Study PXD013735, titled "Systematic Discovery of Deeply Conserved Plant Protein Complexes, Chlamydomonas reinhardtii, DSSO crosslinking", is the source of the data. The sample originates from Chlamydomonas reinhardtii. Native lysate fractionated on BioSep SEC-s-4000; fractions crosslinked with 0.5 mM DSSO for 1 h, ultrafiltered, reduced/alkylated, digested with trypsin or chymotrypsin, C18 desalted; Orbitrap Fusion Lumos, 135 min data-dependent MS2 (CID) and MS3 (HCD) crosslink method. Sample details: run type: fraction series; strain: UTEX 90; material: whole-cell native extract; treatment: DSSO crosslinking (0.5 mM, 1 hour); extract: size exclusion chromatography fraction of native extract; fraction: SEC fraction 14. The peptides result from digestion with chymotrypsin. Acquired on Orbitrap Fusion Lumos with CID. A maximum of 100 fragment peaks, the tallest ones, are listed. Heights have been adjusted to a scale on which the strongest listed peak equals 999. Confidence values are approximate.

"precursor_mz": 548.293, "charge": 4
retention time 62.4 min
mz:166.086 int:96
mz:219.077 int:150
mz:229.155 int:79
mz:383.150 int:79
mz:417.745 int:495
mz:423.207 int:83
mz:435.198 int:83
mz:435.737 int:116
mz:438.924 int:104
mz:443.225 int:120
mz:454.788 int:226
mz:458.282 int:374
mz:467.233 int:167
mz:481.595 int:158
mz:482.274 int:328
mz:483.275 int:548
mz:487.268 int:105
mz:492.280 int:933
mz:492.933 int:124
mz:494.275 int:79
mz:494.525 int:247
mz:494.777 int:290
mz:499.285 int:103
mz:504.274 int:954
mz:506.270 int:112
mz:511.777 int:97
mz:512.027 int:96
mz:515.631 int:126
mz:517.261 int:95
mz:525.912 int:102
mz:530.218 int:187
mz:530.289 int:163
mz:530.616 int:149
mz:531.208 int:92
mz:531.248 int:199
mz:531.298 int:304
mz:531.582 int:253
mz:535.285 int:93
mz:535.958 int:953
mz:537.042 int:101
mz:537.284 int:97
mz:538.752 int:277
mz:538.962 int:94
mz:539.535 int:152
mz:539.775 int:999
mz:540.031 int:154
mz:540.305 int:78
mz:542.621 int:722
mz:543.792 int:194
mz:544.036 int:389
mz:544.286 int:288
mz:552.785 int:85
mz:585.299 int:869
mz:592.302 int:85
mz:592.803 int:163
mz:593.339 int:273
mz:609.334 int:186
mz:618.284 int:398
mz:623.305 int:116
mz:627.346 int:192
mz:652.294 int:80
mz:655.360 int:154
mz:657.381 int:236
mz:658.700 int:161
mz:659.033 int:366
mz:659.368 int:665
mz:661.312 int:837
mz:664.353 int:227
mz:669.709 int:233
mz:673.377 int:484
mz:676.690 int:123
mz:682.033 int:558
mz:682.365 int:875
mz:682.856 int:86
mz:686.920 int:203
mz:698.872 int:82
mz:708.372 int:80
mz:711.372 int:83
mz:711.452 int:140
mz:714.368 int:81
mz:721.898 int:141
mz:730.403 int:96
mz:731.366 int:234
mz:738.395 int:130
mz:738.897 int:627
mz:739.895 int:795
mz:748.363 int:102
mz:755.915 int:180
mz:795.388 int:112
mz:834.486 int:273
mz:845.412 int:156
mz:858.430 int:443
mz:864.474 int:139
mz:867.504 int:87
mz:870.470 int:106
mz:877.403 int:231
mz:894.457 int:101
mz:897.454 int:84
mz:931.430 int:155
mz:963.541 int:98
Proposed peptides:
* RELADYEKVIKNIERGEQ [confident, 99%]
Mods: none
Matched intensity: 28%
Cleavages seen: 10 of 17
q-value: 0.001
Protein match: Chromatin-remodelling complex ATPase ISWI2 (CHLRE_12g508150v5, Q4JLR9)
Position in protein: 896-913
Measured neutral mass: 2189.143 Da
Termini: one end was not made by the enzyme
Peak annotations:
| m/z | ion |
|---|---|
| 618.284 | y5 |
| 731.366 | y6 +I |
| 845.412 | y7 +N |
| 423.207 | y7(2+) |
| 543.792 | y9(2+) +IK |
| 593.339 | y10(2+) +V |
| 657.381 | y11(2+) +K |
| 721.898 | y12(2+) +E |
| 535.958 | y13(3+) +Y |
| 585.299 | b5 |
| 748.363 | b6 +Y |
| 877.403 | b7 +E |
| 552.785 | b9(2+) +KV |
| 609.334 | b10(2+) +I |
| 673.377 | b11(2+) +K |
| 730.403 | b12(2+) +N |
| 487.268 | b12(3+) |
| 682.033 | b17(3+) |
| 535.285 | y9-17(2+) |
| 544.036 | p-17(4+) |
| 544.286 | p-17(4+) M+1 |
| 682.365 | b17(3+) M+1 |